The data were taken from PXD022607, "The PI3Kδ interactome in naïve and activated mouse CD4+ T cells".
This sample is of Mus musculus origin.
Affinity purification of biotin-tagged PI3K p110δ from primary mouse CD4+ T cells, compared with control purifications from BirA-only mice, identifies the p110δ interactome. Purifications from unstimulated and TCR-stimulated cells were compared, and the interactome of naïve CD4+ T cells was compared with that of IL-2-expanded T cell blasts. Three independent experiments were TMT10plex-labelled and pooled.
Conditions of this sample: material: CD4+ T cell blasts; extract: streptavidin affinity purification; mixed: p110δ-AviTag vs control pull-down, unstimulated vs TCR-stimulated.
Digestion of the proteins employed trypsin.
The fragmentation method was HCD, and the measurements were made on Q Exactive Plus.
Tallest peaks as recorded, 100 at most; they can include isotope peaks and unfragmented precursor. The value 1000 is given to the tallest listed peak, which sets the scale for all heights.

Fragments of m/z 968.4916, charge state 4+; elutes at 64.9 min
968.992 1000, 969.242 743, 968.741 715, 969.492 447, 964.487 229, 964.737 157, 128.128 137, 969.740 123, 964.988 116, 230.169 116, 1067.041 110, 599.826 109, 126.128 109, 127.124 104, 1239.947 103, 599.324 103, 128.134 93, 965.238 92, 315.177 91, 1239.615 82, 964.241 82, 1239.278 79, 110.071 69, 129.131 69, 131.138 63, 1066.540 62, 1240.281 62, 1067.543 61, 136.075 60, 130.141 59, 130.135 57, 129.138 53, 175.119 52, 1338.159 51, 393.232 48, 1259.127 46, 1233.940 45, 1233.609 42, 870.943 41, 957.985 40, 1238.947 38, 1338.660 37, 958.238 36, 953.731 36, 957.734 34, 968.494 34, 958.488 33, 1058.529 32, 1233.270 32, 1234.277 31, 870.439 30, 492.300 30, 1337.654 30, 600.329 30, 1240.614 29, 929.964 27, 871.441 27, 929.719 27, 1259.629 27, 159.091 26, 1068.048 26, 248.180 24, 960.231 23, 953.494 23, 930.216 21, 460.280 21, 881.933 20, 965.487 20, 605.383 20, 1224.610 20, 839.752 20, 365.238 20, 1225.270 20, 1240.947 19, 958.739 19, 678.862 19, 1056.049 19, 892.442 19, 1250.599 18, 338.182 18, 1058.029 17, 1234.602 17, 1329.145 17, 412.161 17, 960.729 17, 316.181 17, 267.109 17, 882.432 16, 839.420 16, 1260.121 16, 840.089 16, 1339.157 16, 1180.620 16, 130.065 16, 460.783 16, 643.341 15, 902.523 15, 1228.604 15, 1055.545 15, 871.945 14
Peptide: [TMT6plex]-YVLTGRYDSAPATDGSGTALGWTVAWK[TMT6plex]NNYR and a sodium ion in place of a proton (+21.982 Da), position not fixed by the fragments
Conf.: 90%
From protein: Streptavidin (P22629); Location: 78-108; Species: Streptomyces avidinii; Precursor neutral mass: 3869.937 Da
Peaks accounted for:
y1: 175.12
y2: 338.18
y17 2+: 1055.55
y21 3+: 839.42
y23 2+: 1337.65
y30 4+: 870.44
b1: 393.23
b2: 492.30
b3: 605.38
b6 2+: 460.28
b8 2+: 599.32
y23-NH3 2+: 1329.15
b6-NH3: 902.52
a1: 365.24
precursor-NH3 4+: 964.24
precursor 4+: 968.49
internal TGR: 315.18
imm. Y: 136.08
imm. W: 159.09
tag ion: 230.17
reporter ion: 126.13
reporter ion: 127.12
reporter ion: 128.13
reporter ion: 128.13
reporter ion: 129.13
reporter ion: 129.14
reporter ion: 130.14
reporter ion: 130.14
reporter ion: 131.14
internal TGR iso1: 316.18
b6 2+ iso1: 460.78
b8 2+ iso1: 599.83
b8 2+ iso2: 600.33
y21 3+ iso1: 839.75
y21 3+ iso2: 840.09
precursor-NH3 4+ iso1: 964.49
precursor-NH3 4+ iso2: 964.74
precursor-NH3 4+ iso3: 964.99
y17 2+ iso1: 1056.05
y23 2+ iso1: 1338.16
y23 2+ iso2: 1338.66
y23 2+ iso3: 1339.16